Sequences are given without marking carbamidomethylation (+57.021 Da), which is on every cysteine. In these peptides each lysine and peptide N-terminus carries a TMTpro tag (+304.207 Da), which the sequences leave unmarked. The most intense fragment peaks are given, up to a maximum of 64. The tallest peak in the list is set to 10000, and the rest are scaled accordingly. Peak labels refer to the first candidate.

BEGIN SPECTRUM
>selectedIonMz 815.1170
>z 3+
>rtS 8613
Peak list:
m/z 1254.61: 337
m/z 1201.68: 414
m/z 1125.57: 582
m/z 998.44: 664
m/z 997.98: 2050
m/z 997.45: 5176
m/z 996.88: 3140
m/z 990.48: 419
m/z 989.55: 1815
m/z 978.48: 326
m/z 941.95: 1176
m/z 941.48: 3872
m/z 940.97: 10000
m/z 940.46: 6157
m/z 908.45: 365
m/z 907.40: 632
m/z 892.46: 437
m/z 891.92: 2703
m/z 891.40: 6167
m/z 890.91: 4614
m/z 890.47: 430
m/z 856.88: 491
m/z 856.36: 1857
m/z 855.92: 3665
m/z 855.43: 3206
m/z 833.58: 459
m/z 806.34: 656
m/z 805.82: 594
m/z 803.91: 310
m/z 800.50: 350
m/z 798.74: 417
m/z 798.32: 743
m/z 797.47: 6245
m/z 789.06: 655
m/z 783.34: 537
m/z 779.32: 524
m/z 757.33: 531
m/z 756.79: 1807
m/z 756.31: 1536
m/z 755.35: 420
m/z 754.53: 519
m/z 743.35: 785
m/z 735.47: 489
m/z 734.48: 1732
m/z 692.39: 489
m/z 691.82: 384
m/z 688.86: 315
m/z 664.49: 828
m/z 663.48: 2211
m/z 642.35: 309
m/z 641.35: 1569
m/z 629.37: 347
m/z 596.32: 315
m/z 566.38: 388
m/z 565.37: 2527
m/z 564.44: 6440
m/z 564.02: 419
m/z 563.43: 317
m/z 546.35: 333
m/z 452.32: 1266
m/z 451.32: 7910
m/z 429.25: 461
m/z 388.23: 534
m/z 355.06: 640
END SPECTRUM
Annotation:
y1 +K	451.32
y2 +L	564.44
y3 +V	663.48
y4 +A	734.48
y5 +V	833.58
b5	907.40
b6 +A	978.48
b7 +F	1125.57
b9++ +QE	691.82
b10++ +E	756.79
b12++ +VV	855.92
b13++ +A	891.40
b15++ +VL	997.45
b14++ or y14++	940.46
y1 M+1	452.32
y2 M+1	565.37
y3 M+1	664.49
y4 M+1	735.47
b5 M+1	908.45
Suggested sequence: CVDEVAFQEEVVAVLK - 0.99
Elemental formula: C97[13C]14H181N21[15N]4O33S
Calculated mass: 2442.3325 Da
Error: -1.4 ppm
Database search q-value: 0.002
Source protein: Replication factor C subunit 4 (RFC4, P35249)
Location: 48-63
Protein's organism: Homo sapiens
Observed mass: 2442.329 Da
Order taken from the database: C1-V5, Q8-E9

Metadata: Source species: Homo sapiens. The digesting enzyme was trypsin. Fragmentation: CID. Fragment tolerance: 0.5 m/z.